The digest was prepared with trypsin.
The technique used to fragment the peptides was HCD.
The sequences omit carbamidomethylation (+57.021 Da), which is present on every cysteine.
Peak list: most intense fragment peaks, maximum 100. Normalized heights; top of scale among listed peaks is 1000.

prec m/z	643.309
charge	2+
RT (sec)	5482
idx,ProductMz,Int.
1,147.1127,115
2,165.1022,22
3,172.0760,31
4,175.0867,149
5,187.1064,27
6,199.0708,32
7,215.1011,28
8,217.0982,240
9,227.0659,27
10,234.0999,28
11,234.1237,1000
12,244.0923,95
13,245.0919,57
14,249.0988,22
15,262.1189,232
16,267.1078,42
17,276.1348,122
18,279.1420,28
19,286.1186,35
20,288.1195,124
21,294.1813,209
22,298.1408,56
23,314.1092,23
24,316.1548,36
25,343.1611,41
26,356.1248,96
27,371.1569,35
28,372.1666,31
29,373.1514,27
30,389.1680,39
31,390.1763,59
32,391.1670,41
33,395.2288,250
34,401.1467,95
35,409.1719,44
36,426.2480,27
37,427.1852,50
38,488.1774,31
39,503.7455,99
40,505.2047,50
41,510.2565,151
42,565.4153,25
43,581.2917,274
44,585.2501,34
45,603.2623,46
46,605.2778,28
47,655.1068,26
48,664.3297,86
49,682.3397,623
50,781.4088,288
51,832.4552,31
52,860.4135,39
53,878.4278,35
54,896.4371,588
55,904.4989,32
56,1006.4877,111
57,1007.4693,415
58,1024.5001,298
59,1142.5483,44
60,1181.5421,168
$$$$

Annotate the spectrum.
  147.1127 y1
  187.1064 int DV-CO
  215.1011 int DV
  234.1237 a2
  244.0923 int QD
  245.0919 b2-NH3
  262.1189 b2
  276.1348 int FQ
  288.1195 int TAD
  294.1813 y2
  343.1611 int QDV
  372.1666 b3-H2O
  373.1514 b3-NH3
  389.1680 int TADT
  390.1763 b3
  395.2288 y3
  488.1774 b4-NH3
  503.7455 y9-H2O(2+)
  505.2047 b4
  510.2565 y4
  581.2917 y5
  664.3297 y6-H2O
  682.3397 y6
  781.4088 y7
  878.4278 y8-H2O
  896.4371 y8
  1006.4877 y9-H2O
  1007.4693 y9-NH3
  1024.5001 y9

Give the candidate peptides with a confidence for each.
NFQDVTADTFK
Probability: 0.99

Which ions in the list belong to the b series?
b2, b3 and b4.

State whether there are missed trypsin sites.
No missed cleavages.

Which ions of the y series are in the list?
y1, y2, y3, y4, y5, y6, y7, y8 and y9.

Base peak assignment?
m/z: 234.1237 | Ion: a2 | Description: the first 2 residues (NF), charge 1+, minus CO